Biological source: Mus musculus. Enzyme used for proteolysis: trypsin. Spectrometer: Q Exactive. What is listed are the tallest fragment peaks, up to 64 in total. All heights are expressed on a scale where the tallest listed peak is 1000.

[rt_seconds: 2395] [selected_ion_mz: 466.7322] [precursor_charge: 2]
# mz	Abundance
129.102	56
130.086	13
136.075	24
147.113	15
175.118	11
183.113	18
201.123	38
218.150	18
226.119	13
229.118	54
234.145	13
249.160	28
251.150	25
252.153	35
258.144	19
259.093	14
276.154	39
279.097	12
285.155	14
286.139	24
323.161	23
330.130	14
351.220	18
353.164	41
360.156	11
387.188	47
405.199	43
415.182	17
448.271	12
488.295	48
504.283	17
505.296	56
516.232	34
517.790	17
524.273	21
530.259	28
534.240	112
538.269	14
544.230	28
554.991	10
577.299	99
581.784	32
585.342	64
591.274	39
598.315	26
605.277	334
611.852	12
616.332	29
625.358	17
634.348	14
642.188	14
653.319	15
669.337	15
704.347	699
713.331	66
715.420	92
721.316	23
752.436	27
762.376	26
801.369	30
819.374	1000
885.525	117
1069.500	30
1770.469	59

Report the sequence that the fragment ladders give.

Precursor m/z = 466.7322, charge = 2+, neutral mass = 931.450 Da.

y ions read from the C-terminal end; the starting point is water plus a proton (19.018):
y1 147.113: +128.095 = K
y2 276.154: +129.041 = E
y3 405.199: +129.045 = E
y4 534.240: +129.041 = E
y5 605.277: +71.037 = A
y6 704.347: +99.070 = V
y7 819.374: +115.027 = D
Last y ion to MH+: 113.08 = L/I

Assigned peptide IDVAEEEK, theoretical mass 931.450 Da. The ladders do not distinguish L from I.

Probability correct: 99%
Fragment assignments: y1-H2O at 129.10; y1-NH3 at 130.09; y1 at 147.11; a2 at 201.12; b2 at 229.12; y2-H2O at 258.14; internal EE at 259.09; y2 at 276.15; internal DVA at 286.14; internal AEE at 330.13; y3-H2O at 387.19; y3 at 405.20; internal DVAE at 415.18; y4-H2O at 516.23; y4 at 534.24; y5 at 605.28; y6 at 704.35; y7-H2O at 801.37; y7 at 819.37